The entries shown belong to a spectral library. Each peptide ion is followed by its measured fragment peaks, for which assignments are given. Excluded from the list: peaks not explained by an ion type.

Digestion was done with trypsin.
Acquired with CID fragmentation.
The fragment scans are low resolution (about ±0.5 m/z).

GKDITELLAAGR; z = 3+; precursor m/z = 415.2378
435.79	1000 <b8²⁺>
374.16	971 <y4>
506.91	560 <b10²⁺>
303.12	488 <y3>
471.14	461 <b9²⁺>
232.10	328 <y2>
379.07	256 <b7²⁺>
375.11	222 <y4 isotope>
487.24	177 <y5>
187.59	159 <y4²⁺>
365.21	140 <y7²⁺>
757.32	129 <b7>
244.22	117 <y5²⁺>
644.36	104 <b6>
600.27	99 <y6>
186.08	79 <b2>
370.13	76 <b7-H2O²⁺>
426.69	75 <b8-H2O²⁺>
870.46	72 <b8>
175.11	63 <y1>
758.41	46 <b7 isotope>
Confidence: near certain, 99%

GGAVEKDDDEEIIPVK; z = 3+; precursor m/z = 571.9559
553.05	1000 <y15³⁺>
715.40	350 <y12²⁺>
629.80	305 <b12²⁺>
343.16	259 <y3>
764.98	219 <y13²⁺>
285.00	186 <b4>
827.41	184 <y7>
686.50	176 <b13²⁺>
456.25	154 <y4>
509.17	106 <b10²⁺>
698.38	104 <y6>
800.59	68 <y14²⁺>
Confidence: near certain, 99%

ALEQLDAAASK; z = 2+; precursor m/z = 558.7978
549.46	1000 <p-H2O²⁺>
466.76	455 <y9²⁺>
932.45	253 <y9>
803.40	225 <y8>
675.29	211 <y7>
741.37	192 <b7>
447.17	192 <y5>
804.42	135 <y8 isotope>
376.07	123 <y4>
185.04	122 <b2>
Confidence: very likely, 95%